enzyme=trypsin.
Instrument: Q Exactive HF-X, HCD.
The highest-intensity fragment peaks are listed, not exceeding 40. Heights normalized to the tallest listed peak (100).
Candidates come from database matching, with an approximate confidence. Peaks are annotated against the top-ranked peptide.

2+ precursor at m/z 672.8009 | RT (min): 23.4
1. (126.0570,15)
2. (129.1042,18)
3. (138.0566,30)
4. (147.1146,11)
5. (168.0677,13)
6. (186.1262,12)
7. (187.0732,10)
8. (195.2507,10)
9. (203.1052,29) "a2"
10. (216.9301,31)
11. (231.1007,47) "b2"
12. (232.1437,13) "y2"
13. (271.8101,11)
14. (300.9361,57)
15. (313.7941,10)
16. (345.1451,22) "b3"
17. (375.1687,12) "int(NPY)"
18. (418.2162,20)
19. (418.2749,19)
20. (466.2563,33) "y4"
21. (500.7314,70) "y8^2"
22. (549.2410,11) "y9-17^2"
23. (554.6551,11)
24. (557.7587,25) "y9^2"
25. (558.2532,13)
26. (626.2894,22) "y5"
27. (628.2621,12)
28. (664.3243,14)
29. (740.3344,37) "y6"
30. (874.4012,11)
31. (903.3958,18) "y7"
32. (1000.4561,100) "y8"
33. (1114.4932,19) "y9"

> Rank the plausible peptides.
TENPYNC(cam)PHGR, 99%